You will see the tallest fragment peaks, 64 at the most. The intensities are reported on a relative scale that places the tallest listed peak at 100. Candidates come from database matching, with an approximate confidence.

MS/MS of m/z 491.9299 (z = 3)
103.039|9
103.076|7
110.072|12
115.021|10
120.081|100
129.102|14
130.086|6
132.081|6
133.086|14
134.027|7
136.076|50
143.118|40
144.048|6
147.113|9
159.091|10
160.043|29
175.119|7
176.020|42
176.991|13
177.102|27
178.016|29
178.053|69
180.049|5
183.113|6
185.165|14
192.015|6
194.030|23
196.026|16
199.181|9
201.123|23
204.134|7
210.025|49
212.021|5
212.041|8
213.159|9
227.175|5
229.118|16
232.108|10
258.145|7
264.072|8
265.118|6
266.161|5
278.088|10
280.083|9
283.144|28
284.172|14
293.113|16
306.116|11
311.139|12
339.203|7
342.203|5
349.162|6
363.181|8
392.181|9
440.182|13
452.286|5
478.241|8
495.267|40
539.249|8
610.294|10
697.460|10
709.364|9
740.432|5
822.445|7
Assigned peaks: 120.08 [immonium F], 136.08 [immonium Y], 495.27 [y4], 283.14 [a2], 284.17 [y2], 129.10 [y1-H2O], 440.18 [b3], 110.07 [immonium H], 311.14 [b2], 610.29 [y5], 709.36 [y6], 147.11 [y1], 392.18 [internal YEV], 539.25 [b4], 478.24 [y4-NH3], 822.45 [y7], 130.09 [y1-NH3], 349.16 [internal PNH], 266.16 [y2-H2O], 342.20 [internal EVI]
Interpretation: FYEVILVDPNHK
Match confidence: 99%
Competing matches: -
Calculated mass: 1472.7664 Da | Share of listed intensity explained: 36% | Backbone bonds with an ion: 9 of 11 | Neutral mass: 1472.768 Da | Residues whose order the peaks leave open: F1-Y2, P9-N10

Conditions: Species: Macrostomum lignano. Conditions of this sample: strain: DV1; material: adhesive footprints. The protease used was trypsin. Acquired on Q Exactive with HCD.